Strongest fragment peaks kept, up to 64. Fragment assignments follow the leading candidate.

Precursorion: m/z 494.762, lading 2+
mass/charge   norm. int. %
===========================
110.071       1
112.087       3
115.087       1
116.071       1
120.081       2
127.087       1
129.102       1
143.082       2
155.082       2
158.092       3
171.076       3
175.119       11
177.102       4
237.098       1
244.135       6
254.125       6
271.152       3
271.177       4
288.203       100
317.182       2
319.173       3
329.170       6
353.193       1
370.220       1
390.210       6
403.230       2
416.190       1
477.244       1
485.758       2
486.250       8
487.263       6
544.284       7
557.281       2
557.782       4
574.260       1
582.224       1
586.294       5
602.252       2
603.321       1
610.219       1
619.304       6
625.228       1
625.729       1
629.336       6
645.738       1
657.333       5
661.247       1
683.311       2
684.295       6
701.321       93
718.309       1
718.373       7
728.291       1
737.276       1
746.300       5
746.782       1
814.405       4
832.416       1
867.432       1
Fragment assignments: 175.119 y1 | 288.203 y2 | 403.230 y3 | 619.304 y5 | 718.373 y6 | 271.152 b2 | 370.220 b3 | 586.294 b5 | 701.321 b6 | 814.405 b7 | 158.092 y1-NH3 | 271.177 y2-NH3 | 254.125 b2-NH3 | 353.193 b3-NH3 | 683.311 b6-H2O | 684.295 b6-NH3 | 485.758 p-H2O++ | 486.250 p-NH3++ | 112.087 immonium R-NH3
ID: NRVSEDLR (very strong)
Matched intensity: 73%; Bond coverage: 5 of 7; Protein match: Fibrinogen alpha chain (FGA, P02671); Protein's organism: Homo sapiens; Observed mass: 987.509 Da

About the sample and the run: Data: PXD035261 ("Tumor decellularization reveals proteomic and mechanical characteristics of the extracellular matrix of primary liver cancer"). The sample under study is from Homo sapiens. Protein cleavage by trypsin. Instrument: Orbitrap Fusion Lumos, HCD.